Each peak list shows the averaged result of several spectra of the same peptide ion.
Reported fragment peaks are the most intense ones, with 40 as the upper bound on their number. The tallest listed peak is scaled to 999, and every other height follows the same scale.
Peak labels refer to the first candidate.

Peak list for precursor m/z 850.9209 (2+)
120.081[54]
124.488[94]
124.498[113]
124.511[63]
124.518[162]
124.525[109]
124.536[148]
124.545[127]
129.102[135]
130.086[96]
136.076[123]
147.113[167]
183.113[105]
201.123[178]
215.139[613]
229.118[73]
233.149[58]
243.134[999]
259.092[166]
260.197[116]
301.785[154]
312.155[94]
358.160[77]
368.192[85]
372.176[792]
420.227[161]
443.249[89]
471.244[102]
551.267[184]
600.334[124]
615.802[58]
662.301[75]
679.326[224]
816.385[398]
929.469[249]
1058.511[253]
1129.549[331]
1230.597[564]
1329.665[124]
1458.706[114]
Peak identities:
  147.113 y1
  260.197 y2
  420.227 y3
  551.267 y4
  679.326 y5
  816.385 y6
  929.469 y7
  1058.511 y8
  1129.549 y9
  1230.597 y10
  615.802 y10++
  1329.665 y11
  1458.706 y12
  243.134 b2
  372.176 b3
  471.244 b4
  129.102 y1-H2O
  130.086 y1-NH3
  662.301 y5-NH3
  215.139 a2
  443.249 a4
  183.113 int(VT-H2O)
  201.123 int(VT)
  229.118 int(EV)
  259.092 int(EE)
  358.160 int(EEV)
Ranking: {"LEEVTAELHQMC(cam)LK": "99%"}
Chemical formula: C72H121N19O24S2
Calculated monoisotopic mass: 1699.8273 Da
Cleavages seen: 12 of 13
Source protein: Putative acid--amine ligase YgiC (ygiC, P0ADT5)
Organism: Escherichia coli
Order not shown by the fragments: L1-E2

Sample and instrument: Biological source: Escherichia coli. Fragmentation was done with HCD.